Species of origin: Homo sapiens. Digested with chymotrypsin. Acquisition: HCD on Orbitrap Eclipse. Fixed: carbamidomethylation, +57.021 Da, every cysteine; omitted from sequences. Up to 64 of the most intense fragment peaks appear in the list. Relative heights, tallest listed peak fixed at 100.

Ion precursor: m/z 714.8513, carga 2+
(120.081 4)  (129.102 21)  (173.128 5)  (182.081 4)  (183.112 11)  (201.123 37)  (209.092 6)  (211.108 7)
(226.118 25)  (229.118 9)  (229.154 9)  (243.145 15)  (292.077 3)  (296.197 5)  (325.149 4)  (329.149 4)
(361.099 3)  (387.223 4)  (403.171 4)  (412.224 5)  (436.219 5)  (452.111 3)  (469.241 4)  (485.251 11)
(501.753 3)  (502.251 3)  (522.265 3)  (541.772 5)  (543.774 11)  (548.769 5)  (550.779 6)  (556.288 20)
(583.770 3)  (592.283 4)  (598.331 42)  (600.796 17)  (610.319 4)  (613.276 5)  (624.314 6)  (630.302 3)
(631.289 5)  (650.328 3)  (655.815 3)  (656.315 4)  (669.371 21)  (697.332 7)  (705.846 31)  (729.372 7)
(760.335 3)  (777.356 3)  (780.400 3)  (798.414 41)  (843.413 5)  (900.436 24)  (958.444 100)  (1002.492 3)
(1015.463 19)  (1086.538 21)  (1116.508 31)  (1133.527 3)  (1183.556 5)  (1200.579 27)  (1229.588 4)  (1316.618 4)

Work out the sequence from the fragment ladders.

The precursor ion at m/z 714.8513 carries charge 2+, so its neutral mass is 1427.688 Da.

The y series is read from the C-terminus and starts from water plus a proton (19.018):
y1 182.081: +163.063 = Y
y2 329.149: +147.068 = F
y3 485.251: +156.102 = R
y4 556.288: +71.037 = A
y5 669.371: +113.083 = L/I
y6 798.414: +129.043 = E
y7 958.444: +160.030 = C(+57.02)
y8 1086.538: +128.094 = K
y9 1200.579: +114.041 = N
What remains between the final y ion and the whole peptide (MH+)? 228.12 = a gap that fits D + L/I, or E + V (order open)

Beginning at a proton (1.007), read the b ions from the N-terminus:
b2 229.118: +228.111 = a gap that fits D + L/I, or E + V, or M + P (order open)
b? 631.289: +402.171 = residues left unassigned
b? 760.335: +129.046 = E

That gives (228.111 Da)NKCELARFY; these steps do not settle the rest. I and L are not distinguished.

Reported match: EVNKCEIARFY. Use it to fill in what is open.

228.111 = EV (calculated 228.111)
Total: 1427.687 Da calculated, 1427.688 Da from the precursor.

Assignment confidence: 0.99
Fragment ions:
182.08,y1 +Y
329.15,y2 +F
485.25,y3 +R
556.29,y4 +A
669.37,y5 +I
798.41,y6 +E
958.44,y7 +C
1086.54,y8 +K
543.77,y8^2
1200.58,y9 +N
600.80,y9^2
650.33,y10^2 +V
229.12,b2 +EV
631.29,b5 +NKC
760.34,b6 +E
550.78,b9^2 +IAR
624.31,b10^2 +F
780.40,y6-18
1183.56,y9-17
592.28,y9-17^2
211.11,b2-18
325.15,b3-18
613.28,b5-18
541.77,b9-18^2
201.12,a2
705.85,precursor-18^2
243.15,internal-NK
120.08,imm F